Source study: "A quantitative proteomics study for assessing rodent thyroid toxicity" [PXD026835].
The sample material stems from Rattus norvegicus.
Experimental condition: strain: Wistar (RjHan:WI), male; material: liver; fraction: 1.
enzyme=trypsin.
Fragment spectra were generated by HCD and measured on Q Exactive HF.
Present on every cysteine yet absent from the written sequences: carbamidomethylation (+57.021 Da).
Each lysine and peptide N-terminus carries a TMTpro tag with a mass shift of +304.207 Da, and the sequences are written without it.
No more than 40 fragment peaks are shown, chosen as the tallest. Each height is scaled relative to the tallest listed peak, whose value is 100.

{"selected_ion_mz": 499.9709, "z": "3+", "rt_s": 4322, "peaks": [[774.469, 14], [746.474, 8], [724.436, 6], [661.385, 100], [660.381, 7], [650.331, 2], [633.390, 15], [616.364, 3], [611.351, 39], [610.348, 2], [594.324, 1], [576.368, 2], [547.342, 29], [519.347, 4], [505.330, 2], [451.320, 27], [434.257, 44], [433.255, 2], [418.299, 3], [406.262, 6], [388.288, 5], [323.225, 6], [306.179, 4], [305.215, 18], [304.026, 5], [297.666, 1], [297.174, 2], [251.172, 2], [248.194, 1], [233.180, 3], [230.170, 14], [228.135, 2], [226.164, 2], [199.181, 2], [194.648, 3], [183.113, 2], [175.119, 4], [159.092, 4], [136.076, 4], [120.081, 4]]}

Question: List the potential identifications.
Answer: ELNIICK [99%]

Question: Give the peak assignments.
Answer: 451.320 y_1, 226.164 y_1^2, 611.351 y_2, 306.179 y_2^2, 724.436 y_3, 434.257 b_1, 547.342 b_2, 661.385 b_3, 774.469 b_4, 594.324 y_2-17, 297.666 y_2-17^2, 406.262 a_1, 519.347 a_2, 633.390 a_3, 746.474 a_4, 228.135 internal-LN, 305.215 tag ion

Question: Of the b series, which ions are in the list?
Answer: b1, b2, b3 and b4.